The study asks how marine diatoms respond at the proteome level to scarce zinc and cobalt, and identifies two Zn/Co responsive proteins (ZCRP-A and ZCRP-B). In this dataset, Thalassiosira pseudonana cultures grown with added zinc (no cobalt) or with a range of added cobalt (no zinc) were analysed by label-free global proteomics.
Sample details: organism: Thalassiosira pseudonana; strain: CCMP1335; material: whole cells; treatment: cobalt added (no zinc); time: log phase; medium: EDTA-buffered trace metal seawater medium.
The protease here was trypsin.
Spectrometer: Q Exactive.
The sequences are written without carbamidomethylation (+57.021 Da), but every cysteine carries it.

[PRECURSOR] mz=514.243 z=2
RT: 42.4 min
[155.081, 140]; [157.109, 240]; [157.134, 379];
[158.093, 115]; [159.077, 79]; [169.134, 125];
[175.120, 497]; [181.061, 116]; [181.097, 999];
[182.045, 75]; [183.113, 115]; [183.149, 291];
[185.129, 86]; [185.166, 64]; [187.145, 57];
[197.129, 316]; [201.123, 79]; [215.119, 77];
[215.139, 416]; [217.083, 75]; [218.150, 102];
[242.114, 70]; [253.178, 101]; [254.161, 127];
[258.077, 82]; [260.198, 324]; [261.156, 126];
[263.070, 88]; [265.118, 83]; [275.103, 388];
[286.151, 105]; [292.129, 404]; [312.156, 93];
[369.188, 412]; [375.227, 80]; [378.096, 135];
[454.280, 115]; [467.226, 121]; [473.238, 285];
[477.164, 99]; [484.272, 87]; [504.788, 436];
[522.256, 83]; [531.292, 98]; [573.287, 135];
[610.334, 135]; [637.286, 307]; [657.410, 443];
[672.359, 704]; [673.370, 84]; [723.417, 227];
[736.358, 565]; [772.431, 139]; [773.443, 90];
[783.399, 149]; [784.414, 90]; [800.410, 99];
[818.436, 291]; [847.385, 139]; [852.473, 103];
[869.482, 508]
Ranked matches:
* YQVDM(ox)DLK: confident, 99%
PTMs: oxidation on M5
Calculated mass: 1026.4692 Da
Intensity explained: 26%
Precursor neutral mass: 1026.471 Da
Order not shown by the fragments: Y1-Q2, L7-K8
Annotated peaks: 260.20 is y2 +LK, 375.23 is y3 +D, 522.26 is y4 +M(ox), 637.29 is y5 +D, 736.36 is y6 +V, 292.13 is b2 +YQ, 573.29 is y5-CH4SO, 672.36 is y6-CH4SO, 800.41 is y7-CH4SO, 847.39 is y7-NH3, 275.10 is b2-NH3
Likely interfering peptide: RPDLQLAGR (2+), giving 175.12 is y1, 254.16 is b2, 369.19 is b3, 610.33 is b5, 723.42 is b6, 772.43 is y7, 869.48 is y8